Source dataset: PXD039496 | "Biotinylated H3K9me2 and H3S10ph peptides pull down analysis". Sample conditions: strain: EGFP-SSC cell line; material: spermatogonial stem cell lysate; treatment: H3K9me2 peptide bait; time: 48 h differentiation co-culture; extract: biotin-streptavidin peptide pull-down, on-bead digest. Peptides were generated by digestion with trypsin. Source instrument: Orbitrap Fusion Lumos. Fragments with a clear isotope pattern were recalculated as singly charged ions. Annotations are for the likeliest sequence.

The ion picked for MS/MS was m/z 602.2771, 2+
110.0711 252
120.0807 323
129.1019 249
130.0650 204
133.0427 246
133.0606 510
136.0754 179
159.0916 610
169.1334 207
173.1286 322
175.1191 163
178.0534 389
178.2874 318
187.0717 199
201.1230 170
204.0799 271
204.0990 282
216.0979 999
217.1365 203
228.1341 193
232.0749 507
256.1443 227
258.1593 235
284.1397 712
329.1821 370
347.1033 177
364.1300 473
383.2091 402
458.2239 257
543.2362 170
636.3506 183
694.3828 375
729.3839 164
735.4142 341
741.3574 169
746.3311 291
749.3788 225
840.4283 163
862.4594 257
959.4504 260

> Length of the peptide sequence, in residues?
10 amino acid residues.

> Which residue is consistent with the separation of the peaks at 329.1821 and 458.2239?
The distance between the peaks is 129.0418, which fits the residue mass of glutamate (E), 129.0426.

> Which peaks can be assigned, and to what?
133.0606 y(1) +N
204.0990 y(2) +A
364.1300 y(3) +C(cam)
746.3311 y(6) +PWV
216.0979 b(2) +TN
329.1821 b(3) +I
458.2239 b(4) +E
741.3574 b(6) +PW
840.4283 b(7) +V
187.0717 y(2)-NH3
347.1033 y(3)-NH3
383.2091 PWV internal
543.2362 PWVC(cam) internal
133.0427 imm. C(cam)
159.0916 imm. W

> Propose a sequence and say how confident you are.
TNIEPWVC(cam)AN
Certainty: confident, 99%

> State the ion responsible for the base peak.
The ion observed at m/z 216.0979 is b(2). It represents the first 2 residues (TN), charge 1+.